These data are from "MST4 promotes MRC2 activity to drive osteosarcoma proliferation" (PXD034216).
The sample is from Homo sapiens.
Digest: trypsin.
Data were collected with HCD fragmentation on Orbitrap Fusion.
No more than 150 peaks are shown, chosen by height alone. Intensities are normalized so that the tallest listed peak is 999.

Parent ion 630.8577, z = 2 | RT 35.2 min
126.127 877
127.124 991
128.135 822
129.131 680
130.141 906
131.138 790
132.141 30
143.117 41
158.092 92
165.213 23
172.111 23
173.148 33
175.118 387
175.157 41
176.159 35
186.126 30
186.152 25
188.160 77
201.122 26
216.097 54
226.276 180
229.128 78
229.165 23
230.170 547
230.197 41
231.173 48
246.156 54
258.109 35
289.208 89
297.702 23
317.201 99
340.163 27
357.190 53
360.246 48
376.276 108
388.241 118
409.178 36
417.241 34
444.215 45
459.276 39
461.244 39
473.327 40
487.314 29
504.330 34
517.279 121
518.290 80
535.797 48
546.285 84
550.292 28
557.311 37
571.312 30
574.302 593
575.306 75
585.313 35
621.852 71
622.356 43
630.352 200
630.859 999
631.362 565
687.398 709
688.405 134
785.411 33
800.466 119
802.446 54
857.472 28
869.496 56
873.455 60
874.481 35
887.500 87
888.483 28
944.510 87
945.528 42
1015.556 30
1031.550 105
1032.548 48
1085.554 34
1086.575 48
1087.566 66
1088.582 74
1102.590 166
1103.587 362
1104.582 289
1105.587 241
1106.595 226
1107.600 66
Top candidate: (tmt)-SAADLISQAR
How sure: 99%
PTMs: a TMT 6/10/11-plex tag on the N-terminus
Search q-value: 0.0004
Protein match: Dihydropyrimidinase-related protein 3 (DPYSL3, Q14195)
Protein positions: 259-268
Protein's organism: Homo sapiens
Order not shown by the fragments: none
Annotated peaks:
- 175.118: y1
- 246.156: y2
- 461.244: y4
- 802.446: y7
- 944.510: y9
- 317.201: b1
- 388.241: b2
- 459.276: b3
- 574.302: b4
- 687.398: b5
- 800.466: b6
- 887.500: b7
- 1015.556: b8
- 1086.575: b9
- 158.092: y1-NH3
- 229.128: y2-NH3
- 357.190: y3-NH3
- 444.215: y4-NH3
- 557.311: y5-NH3
- 785.411: y7-NH3
- 869.496: b7-H2O
- 289.208: a1
- 360.246: a2
- 621.852: prec-H2O^2
- 630.859: prec^2
- 201.122: int(IS)
- 216.097: int(SQ)
- 258.109: int(AAD)
- 230.170: tag ion
- 126.127: tag reporter
- 127.124: tag reporter
- 128.135: tag reporter
- 129.131: tag reporter
- 130.141: tag reporter
- 131.138: tag reporter
- 132.141: tag reporter 13C
- 231.173: tag ion 13C
- 575.306: b4 13C
- 622.356: prec-H2O^2 13C
- 631.362: prec^2 13C
- 688.405: b5 13C